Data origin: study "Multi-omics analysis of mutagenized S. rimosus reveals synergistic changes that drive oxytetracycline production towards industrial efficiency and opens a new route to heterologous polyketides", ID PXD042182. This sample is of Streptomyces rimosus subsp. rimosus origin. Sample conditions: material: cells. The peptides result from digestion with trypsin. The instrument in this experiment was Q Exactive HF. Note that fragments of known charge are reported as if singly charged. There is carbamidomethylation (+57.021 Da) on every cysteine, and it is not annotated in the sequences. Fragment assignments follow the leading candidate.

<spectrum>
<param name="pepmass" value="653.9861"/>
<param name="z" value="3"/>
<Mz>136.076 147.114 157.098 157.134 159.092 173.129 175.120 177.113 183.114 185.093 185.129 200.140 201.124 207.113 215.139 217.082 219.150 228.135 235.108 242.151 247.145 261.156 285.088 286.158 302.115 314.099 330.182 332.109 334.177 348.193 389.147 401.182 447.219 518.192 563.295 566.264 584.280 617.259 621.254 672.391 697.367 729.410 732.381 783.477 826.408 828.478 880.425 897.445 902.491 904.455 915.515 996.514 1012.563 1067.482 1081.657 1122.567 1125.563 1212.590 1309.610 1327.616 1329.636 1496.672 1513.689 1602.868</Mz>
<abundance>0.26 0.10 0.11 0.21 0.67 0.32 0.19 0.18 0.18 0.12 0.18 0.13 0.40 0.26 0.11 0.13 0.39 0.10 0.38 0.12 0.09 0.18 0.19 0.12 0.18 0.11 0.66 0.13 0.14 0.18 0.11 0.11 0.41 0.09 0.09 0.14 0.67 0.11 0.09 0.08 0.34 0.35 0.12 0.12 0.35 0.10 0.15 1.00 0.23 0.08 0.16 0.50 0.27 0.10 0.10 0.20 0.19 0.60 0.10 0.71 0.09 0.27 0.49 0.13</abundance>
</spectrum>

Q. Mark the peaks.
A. y1 +K (147.114), y2 +N (261.156), y4 +GE (447.219), y5 +H (584.280), y6 +I (697.367), y7 +E (826.408), y8 +A (897.445), y9 +V (996.514), y10 +E (1125.563), y11 +S (1212.590), y12 +D (1327.616), y13 +W (1513.689), y15^2+ +FV (880.425), b2 +IS (201.124), b3 +F (348.193), y5-H2O (566.264), y12-H2O (1309.610), y13-NH3 (1496.672), b2-H2O (183.114), b3-H2O (330.182), a2 (173.129), int(SF-CO) (207.113), int(SE) (217.082), int(FV-CO) (219.150), int(SF) (235.108), int(FV) (247.145), int(VW) (286.158), int(WD) (302.115), int(DSE-H2O) (314.099), int(DSE) (332.109), int(SFV) (334.177), int(WDS) (389.147), int(VWD) (401.182), int(WDSE) (518.192), immonium W (159.092)

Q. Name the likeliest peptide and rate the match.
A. ISFVWDSEVAEIHGENK
Conf.: confident
Other possibilities: -

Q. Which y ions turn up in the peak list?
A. y1, y2, y4, y5, y6, y7, y8, y9, y10, y11, y12, y13 and y15.